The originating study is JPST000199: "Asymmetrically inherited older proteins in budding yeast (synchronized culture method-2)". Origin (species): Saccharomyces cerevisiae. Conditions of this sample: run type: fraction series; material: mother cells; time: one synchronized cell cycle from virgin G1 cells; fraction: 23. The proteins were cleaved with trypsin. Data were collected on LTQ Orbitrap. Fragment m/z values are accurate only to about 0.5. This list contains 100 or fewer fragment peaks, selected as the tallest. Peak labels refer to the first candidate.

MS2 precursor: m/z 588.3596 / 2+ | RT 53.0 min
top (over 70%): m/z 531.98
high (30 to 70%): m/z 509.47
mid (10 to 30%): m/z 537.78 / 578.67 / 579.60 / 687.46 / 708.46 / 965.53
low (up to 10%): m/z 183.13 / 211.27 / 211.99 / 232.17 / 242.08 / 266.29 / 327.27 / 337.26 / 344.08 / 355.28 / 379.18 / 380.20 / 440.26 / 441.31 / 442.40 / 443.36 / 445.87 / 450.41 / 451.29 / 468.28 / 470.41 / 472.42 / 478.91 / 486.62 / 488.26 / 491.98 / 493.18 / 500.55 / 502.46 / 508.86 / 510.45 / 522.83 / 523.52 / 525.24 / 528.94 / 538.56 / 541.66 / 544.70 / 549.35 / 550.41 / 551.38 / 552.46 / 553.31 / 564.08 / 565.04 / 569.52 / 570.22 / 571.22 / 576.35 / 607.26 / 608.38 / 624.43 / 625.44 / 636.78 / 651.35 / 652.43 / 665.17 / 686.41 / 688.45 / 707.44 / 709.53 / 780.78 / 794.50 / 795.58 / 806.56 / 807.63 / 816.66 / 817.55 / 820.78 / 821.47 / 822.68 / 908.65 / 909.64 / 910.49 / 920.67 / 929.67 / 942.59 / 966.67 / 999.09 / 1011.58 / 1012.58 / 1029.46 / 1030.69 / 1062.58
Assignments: y3+ +ALK(+6.02) (337.26), y4+ +N (451.29), y6+ +SI (651.35), y7+ +G (708.46), y9+ +SI (908.65), y10+ +G (965.53), y11+ +P (1062.58), y11++ (531.98), b5+ (468.28), b10+ (910.49), y11-H2O++ (522.83), b8-H2O+ (707.44), a5+ (440.26), y6+ M+1 (652.43), y7+ M+1 (709.53), y9+ M+1 (909.64), y10+ M+1 (966.67)
Assignment: IPGSIGSINALK(+6.02)
Conf.: firm
Modifications: a heavy SILAC label on K12; Elemental formula: C46[13C]6H92N14O16; Theoretical neutral mass: 1174.7017 Da; Share of listed intensity explained: 40%; Cleavages seen: 8 of 11; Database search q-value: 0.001; Protein match: GTPase-activating protein BEM2/IPL2 (BEM2, P39960); Species: Saccharomyces cerevisiae; Neutral mass: 1174.705 Da; Stretches of unproven order: S4-I5, S7-I8, L11-K12